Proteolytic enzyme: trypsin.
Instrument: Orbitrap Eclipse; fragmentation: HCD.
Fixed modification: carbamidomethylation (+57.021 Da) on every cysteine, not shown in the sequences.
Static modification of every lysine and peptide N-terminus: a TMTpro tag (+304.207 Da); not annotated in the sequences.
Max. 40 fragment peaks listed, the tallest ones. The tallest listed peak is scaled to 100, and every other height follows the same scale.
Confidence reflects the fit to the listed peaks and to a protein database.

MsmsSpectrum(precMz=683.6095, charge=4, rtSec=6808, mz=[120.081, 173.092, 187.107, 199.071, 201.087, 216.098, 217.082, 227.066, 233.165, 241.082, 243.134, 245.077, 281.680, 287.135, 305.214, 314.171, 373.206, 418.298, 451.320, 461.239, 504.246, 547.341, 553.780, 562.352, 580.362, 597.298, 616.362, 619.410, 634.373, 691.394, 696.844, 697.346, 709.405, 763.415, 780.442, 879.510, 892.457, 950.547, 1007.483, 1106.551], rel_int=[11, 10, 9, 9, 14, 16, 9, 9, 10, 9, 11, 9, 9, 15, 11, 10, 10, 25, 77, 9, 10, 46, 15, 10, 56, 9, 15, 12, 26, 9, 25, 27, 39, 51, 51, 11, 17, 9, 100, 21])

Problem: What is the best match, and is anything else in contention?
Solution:
  LESEEDVSQAFLEAVAEEK, 0.99

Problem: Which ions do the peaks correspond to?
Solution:
imm F 120.081
internal EA-CO 173.092
internal VS 187.107
internal ES-H2O 199.071
internal EA 201.087
internal SQ 216.098
internal ES 217.082
internal ED-H2O 227.066
internal LE 243.134
internal ED 245.077
y2-H2O^2+ 281.680
internal SQA 287.135
intact tag 305.214
internal LEA 314.171
b1 418.298
y1 451.320
internal AFLE 461.239
b2 547.341
y2-H2O 562.352
y2 580.362
b3-H2O 616.362
b3 634.373
y3-H2O 691.394
y3 709.405
b4 763.415
y4 780.442
y5 879.510
b5 892.457
y6 950.547
b6 1007.483
b7 1106.551